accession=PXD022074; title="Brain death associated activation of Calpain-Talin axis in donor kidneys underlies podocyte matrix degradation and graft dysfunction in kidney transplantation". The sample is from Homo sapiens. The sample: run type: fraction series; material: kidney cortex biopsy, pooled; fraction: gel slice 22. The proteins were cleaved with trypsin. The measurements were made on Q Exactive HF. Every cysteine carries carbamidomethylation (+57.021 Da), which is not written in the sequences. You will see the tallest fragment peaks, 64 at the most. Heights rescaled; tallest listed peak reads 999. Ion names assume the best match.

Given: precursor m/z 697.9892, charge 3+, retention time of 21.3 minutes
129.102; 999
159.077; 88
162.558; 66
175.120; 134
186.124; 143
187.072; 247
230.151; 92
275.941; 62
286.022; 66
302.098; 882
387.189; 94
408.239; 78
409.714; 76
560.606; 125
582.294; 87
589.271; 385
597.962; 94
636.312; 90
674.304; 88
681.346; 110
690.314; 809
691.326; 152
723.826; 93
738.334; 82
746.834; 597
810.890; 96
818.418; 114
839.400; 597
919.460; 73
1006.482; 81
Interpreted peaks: {"y1 +R": 175.120, "y6": 589.271, "y7 +T": 690.314, "y8 +K": 818.418, "y8++": 409.714, "y9 +T": 919.460, "y10 +S": 1006.482, "y15++": 746.834, "y16++ +K": 810.890, "y17++ +G": 839.400, "b2 +AD": 187.072, "b3 +D": 302.098, "y15-NH3++": 738.334, "b6-H2O": 582.294, "a2": 159.077, "int(GK)": 186.124, "int(TK)": 230.151}
First choice: ADDLGKGGNEESTKTGNAGS(+27.99)R
Estimated probability: 0.80
Could also be: none of these (0.20)
Observed mass: 2090.946 Da